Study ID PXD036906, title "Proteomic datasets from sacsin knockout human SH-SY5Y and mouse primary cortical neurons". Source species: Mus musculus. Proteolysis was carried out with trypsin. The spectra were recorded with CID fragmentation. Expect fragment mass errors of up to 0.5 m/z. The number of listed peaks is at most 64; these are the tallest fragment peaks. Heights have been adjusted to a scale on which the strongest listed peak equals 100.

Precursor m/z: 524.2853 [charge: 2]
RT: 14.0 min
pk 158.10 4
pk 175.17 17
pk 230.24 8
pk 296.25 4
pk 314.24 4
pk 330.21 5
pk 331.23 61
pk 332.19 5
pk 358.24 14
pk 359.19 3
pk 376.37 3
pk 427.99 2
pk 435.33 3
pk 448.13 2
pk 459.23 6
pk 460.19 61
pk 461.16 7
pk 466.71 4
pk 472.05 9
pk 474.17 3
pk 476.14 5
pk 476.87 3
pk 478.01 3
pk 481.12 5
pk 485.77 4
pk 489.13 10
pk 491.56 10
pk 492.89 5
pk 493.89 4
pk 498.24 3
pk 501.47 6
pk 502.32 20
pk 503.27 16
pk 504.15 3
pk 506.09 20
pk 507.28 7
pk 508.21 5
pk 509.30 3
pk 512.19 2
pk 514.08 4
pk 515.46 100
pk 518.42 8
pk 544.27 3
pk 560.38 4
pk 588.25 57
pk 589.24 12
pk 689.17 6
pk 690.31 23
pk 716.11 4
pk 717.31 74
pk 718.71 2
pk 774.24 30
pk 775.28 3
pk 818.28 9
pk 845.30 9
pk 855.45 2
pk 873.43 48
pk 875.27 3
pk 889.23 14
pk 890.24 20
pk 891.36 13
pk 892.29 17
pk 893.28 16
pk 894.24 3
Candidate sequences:
* [TMT6plex]-QTEEGVR 0.99
Formula: C40[13C]4H75N12[15N]O16 | Calculated monoisotopic mass: 1046.5559 Da | Precursor mass error: +0.1 ppm | Bond coverage: 6 of 6 | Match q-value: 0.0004 | Protein's organism: Mus musculus | Neutral mass: 1046.556 Da
Fragment ions:
- precursor-H2O²⁺, 515.46
- b4, 717.31
- y4, 460.19
- y3, 331.23
- b3, 588.25
- b6, 873.43
- b5, 774.24
- y6, 690.31
- y1, 175.17
- b1, 358.24
- y5, 589.24
- y4 13C, 461.16
- b2, 459.23
- a1, 330.21
- a3, 560.38
- y3-NH3, 314.24
- y1-NH3, 158.10
- b5 13C, 775.28
- b1 13C, 359.19
- b6-H2O, 855.45